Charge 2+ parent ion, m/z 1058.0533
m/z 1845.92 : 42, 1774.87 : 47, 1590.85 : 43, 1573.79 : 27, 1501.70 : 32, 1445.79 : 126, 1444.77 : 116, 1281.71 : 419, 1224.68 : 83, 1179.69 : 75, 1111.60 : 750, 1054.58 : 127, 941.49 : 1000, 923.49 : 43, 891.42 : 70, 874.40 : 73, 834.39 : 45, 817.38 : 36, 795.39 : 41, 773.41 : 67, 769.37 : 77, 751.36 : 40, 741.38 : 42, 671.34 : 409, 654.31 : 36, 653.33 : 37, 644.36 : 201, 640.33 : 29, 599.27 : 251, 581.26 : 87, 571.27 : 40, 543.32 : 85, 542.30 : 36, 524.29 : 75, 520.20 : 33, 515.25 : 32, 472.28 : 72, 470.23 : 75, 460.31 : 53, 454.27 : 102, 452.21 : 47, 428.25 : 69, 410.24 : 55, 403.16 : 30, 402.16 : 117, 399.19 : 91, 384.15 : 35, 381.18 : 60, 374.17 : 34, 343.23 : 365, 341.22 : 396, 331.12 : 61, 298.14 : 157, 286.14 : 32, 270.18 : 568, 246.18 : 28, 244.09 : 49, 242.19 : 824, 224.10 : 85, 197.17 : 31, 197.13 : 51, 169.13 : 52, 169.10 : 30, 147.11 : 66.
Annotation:
y1 +K	147.11
y2 +V	246.18
y3 +P	343.23
y4 +E	472.28
y5 +A	543.32
y6 +T	644.36
y7 +E	773.41
y9 +PA	941.49
y10 +L	1054.58
y11 +G	1111.60
y12 +I	1224.68
y13 +G	1281.71
y14 +Y	1444.77
y18	1845.92
b2 +[Carbamidomethyl]-VL	270.18
b3 +A	341.22
b4 +S	428.25
b5 +N	542.30
b6 +E	671.34
b7 +Y	834.39
b8 +G	891.42
y4-18	454.27
y9-18	923.49
b4-18	410.24
b5-18	524.29
b6-18	653.33
b6-17	654.31
b7-17	817.38
b8-17	874.40
a2	242.19
int PA	169.10
int PV-28	169.13
int PV	197.13
int NE	244.09
int PAE	298.14
int SNE	331.12
int PAET	399.19
int ASNE	402.16
int PAETA	470.23
int PAETAE	599.27
Rank 1: [Carbamidomethyl]-VLASNEYGIGLPAETAEPVK
Confidence: 70%
Not ruled out: none of these - 30%
Precursor neutral mass: 2114.092 Da

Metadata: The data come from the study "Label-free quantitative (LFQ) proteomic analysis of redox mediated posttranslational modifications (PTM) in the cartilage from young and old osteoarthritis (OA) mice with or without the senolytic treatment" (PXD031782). Source species: Mus musculus. The sample: strain: C57BL/6; material: knee joint cartilage; health: osteoarthritis (anterior cruciate ligament transection). Proteins were cut into peptides with trypsin. Instrument: Q Exactive HF.